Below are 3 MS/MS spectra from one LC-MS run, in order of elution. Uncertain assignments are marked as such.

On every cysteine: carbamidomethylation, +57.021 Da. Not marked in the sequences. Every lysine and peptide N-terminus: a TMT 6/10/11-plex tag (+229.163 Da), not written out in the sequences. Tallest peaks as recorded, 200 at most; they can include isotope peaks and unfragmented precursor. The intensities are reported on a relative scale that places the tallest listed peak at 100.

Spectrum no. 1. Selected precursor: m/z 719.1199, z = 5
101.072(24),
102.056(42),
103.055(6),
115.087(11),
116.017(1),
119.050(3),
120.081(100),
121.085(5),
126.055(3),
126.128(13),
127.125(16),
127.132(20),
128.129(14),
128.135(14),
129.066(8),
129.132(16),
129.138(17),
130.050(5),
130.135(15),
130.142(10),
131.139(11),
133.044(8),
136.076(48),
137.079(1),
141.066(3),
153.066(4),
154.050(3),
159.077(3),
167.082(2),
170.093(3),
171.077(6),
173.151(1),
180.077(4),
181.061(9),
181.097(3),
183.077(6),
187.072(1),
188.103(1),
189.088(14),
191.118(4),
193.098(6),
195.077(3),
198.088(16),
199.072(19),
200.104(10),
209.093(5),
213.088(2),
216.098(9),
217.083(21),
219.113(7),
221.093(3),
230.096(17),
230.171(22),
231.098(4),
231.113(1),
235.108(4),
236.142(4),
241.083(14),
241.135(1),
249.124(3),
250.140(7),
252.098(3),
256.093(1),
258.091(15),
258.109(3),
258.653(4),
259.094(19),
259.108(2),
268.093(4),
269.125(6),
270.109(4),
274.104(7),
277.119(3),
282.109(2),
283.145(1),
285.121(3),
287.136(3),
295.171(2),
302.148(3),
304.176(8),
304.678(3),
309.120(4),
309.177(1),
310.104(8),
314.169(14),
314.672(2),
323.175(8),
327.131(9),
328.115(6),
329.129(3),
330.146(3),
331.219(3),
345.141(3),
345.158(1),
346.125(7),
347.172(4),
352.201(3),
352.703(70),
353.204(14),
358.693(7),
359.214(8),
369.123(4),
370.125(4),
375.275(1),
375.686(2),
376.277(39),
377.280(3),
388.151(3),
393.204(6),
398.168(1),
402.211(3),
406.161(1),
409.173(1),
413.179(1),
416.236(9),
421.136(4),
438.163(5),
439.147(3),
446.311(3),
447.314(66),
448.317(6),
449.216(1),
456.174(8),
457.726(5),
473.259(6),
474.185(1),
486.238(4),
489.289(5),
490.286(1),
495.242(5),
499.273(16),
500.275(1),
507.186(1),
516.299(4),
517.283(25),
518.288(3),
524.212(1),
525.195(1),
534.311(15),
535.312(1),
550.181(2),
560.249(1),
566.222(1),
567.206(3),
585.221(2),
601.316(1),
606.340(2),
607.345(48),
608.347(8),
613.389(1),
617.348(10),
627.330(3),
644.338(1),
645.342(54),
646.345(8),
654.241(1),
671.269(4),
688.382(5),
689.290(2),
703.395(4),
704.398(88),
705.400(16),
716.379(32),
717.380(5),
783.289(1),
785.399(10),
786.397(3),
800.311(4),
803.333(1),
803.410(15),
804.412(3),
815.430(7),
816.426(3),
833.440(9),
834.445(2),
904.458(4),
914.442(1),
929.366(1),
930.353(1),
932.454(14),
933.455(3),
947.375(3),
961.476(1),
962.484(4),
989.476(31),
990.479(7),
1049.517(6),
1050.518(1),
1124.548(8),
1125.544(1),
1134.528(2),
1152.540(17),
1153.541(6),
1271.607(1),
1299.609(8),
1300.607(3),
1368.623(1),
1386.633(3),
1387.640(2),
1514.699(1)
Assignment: EGTQASEGYFSQS[Phospho]QEEEFAQSEEPCAK, 75% / EGTQASEGYFS[Phospho]QSQEEEFAQSEEPCAK, 20%
The site of the modification is ambiguous.
Peak identities for the first candidate:
376.277: y1
447.314: y2
607.345: y3
304.176: y3^2
704.398: y4
352.703: y4^2
833.440: y5
962.484: y6
1049.517: y7
359.214: b1
416.236: b2
517.283: b3
645.342: b4
716.379: b5
803.410: b6
932.454: b7
989.476: b8
1152.540: b9
1299.609: b10
1386.633: b11
1514.699: b12
815.430: y5-H2O
499.273: b3-H2O
627.330: b4-H2O
785.399: b6-H2O
914.442: b7-H2O
1134.528: b9-H2O
1368.623: b11-H2O
331.219: a1
489.289: a3
617.348: a4
688.382: a5
904.458: a7
961.476: a8
1124.548: a9
1271.607: a10
141.066: internal GT-H2O
159.077: internal GT
187.072: internal EG
188.103: internal SQ-CO
189.088: internal SE-CO
191.118: internal FA-CO
193.098: internal GY-CO
198.088: internal SQ-H2O
199.072: internal SE-H2O
200.104: internal QA
216.098: internal SQ
217.083: internal SE
219.113: internal FA
221.093: internal GY
230.096: internal PC-CO
231.098: internal EE-CO
235.108: internal FS
241.083: internal EE-H2O
249.124: internal EF-CO
256.093: internal SEG-H2O
258.091: internal PC
258.109: internal QE
259.094: internal EE
259.108: internal EF-H2O
269.125: internal GTQ-H2O
274.104: internal SEG
277.119: internal EF
287.136: internal GTQ
327.131: internal QSE-H2O
328.115: internal SEE-H2O
329.129: internal PCA
345.141: internal QSE
346.125: internal SEE
347.172: internal FAQ
388.151: internal EEF-H2O
406.161: internal EEF
474.185: internal QSEE
101.072: imm Q
102.056: imm E
120.081: imm F
133.044: imm C(cam)
136.076: imm Y
230.171: tag ion
126.128: tag reporter
127.125: tag reporter
127.132: tag reporter
128.129: tag reporter
128.135: tag reporter
129.132: tag reporter
129.138: tag reporter
130.135: tag reporter
130.142: tag reporter
131.139: tag reporter
121.085: imm F 13C
137.079: imm Y 13C
304.678: y3^2 13C
353.204: y4^2 13C
377.280: y1 13C
448.317: y2 13C
500.275: b3-H2O 13C
518.288: b3 13C
608.347: y3 13C
646.345: b4 13C
705.400: y4 13C
717.380: b5 13C
786.397: b6-H2O 13C
804.412: b6 13C
834.445: y5 13C
933.455: b7 13C
990.479: b8 13C
1050.518: y7 13C
1125.544: a9 13C
1153.541: b9 13C
1300.607: b10 13C
1387.640: b11 13C

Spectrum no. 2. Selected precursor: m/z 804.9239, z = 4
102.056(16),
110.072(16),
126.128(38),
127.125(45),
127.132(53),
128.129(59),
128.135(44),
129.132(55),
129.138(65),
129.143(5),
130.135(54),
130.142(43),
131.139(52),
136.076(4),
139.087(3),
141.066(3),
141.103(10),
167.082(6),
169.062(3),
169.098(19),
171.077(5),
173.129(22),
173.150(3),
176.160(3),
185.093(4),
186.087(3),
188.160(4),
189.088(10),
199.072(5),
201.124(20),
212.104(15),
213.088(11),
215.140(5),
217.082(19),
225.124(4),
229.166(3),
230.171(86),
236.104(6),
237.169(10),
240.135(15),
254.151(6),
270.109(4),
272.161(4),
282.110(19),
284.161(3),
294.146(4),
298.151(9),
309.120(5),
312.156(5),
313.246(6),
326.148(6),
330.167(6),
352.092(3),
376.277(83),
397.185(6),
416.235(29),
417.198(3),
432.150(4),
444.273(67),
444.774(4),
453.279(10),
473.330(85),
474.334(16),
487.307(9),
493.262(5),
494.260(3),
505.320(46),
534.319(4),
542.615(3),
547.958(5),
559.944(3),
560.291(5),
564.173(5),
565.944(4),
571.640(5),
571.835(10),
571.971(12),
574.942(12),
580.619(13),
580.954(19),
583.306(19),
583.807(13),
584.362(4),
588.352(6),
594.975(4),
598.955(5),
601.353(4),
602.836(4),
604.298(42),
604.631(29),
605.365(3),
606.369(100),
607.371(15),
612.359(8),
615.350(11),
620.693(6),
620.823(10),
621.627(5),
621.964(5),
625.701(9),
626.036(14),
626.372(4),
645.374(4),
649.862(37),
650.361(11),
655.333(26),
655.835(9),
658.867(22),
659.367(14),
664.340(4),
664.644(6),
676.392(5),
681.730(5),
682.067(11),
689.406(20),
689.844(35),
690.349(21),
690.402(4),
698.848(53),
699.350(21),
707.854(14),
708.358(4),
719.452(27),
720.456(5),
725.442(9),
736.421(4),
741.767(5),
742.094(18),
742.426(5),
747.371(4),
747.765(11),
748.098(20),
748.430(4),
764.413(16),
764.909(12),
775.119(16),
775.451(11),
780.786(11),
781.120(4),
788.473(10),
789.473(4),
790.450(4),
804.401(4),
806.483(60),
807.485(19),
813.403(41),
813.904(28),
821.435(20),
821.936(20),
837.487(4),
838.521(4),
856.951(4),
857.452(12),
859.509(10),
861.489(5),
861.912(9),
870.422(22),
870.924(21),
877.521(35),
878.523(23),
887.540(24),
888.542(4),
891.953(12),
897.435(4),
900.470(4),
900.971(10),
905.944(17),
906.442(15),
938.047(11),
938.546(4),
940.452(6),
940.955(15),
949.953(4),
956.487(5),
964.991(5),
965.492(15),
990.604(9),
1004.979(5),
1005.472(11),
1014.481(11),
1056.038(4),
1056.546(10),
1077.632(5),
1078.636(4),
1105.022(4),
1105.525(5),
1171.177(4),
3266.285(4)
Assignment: SSKGS[Phospho]PTGSSPNNASELSLASLTEK, 75% / SS[Phospho]KGSPTGSSPNNASELSLASLTEK, 15% / S[Phospho]SKGSPTGSSPNNASELSLASLTEK, 10%
The site of the modification is ambiguous.
Peak identities for the first candidate:
376.277: y1
505.320: y2
606.369: y3
719.452: y4
877.521: y6
990.604: y7
1077.632: y8
493.262: b5^2
620.823: b8^2
664.340: b9^2
707.854: b10^2
813.403: b12^2
870.422: b13^2
905.944: b14^2
487.307: y2-H2O
588.352: y3-H2O
788.473: y5-H2O
859.509: y6-H2O
887.540: b5-H3PO4
444.273: b5-H3PO4^2
583.306: b7-H2O^2
571.835: b8-H3PO4^2
615.350: b9-H3PO4^2
655.333: b9-H2O^2
658.867: b10-H3PO4^2
698.848: b10-H2O^2
747.371: b11-H2O^2
764.413: b12-H3PO4^2
821.435: b13-H3PO4^2
861.912: b13-NH3^2
856.951: b14-H3PO4^2
897.435: b14-NH3^2
900.470: b15-H3PO4^2
940.452: b15-H2O^2
940.955: b15-NH3^2
964.991: b16-H3PO4^2
1004.979: b16-H2O^2
1005.472: b16-NH3^2
167.082: internal SP-H2O
173.129: internal LS-CO
185.093: internal SP
186.087: internal NA
189.088: internal SE-CO
199.072: internal SE-H2O
201.124: internal LS
212.104: internal PN
215.140: internal LT
217.082: internal SE
254.151: internal SLA-H2O
272.161: internal SLA
312.156: internal SEL-H2O
326.148: internal PNN
330.167: internal SEL
397.185: internal PNNA
417.198: internal SELS
102.056: imm E
230.171: tag ion
126.128: tag reporter
127.125: tag reporter
127.132: tag reporter
128.129: tag reporter
128.135: tag reporter
129.132: tag reporter
129.138: tag reporter
129.143: tag reporter
130.135: tag reporter
130.142: tag reporter
131.139: tag reporter
444.774: b5-H3PO4^2 13C
583.807: b7-H2O^2 13C
607.371: y3 13C
655.835: b9-H2O^2 13C
659.367: b10-H3PO4^2 13C
699.350: b10-H2O^2 13C
708.358: b10^2 13C
720.456: y4 13C
764.909: b12-H3PO4^2 13C
789.473: y5-H2O 13C
813.904: b12^2 13C
821.936: b13-H3PO4^2 13C
870.924: b13^2 13C
878.523: y6 13C
888.542: b5-H3PO4 13C
906.442: b14^2 13C
1078.636: y8 13C

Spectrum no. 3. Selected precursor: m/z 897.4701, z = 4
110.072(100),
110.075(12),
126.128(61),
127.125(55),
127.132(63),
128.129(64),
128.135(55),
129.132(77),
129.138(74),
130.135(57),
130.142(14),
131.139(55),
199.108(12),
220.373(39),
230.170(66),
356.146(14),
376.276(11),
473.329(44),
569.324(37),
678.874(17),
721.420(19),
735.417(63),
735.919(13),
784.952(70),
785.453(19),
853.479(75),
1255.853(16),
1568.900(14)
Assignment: VSIQSRPGSSQLVHIPEETQENISTS[Phospho]PK, 45% / VSIQSRPGSSQLVHIPEETQENIS[Phospho]TSPK, 10% / VSIQSRPGSSQLVHIPEETQENIST[Phospho]SPK, 5%
The site of the modification is ambiguous.
Peak identities for the first candidate:
376.276: y1
473.329: y2
678.874: b11^2
735.417: b12^2
1568.900: b13
784.952: b13^2
853.479: b14^2
569.324: b14^3
356.146: internal PEE
110.072: imm H
230.170: tag ion
126.128: tag reporter
127.125: tag reporter
127.132: tag reporter
128.129: tag reporter
128.135: tag reporter
129.132: tag reporter
129.138: tag reporter
130.135: tag reporter
130.142: tag reporter
131.139: tag reporter
735.919: b12^2 13C
785.453: b13^2 13C

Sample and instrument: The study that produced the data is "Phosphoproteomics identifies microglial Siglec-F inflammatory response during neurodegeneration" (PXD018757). Source organism: Mus musculus. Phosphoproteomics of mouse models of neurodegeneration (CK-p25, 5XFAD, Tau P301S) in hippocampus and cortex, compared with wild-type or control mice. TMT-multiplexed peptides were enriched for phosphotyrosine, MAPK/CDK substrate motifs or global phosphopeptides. Sample details: method: TMT labelled, phosphopeptide enrichment, LC-MS/MS. Proteins were cut into peptides with trypsin. Fragmentation was carried out by HCD.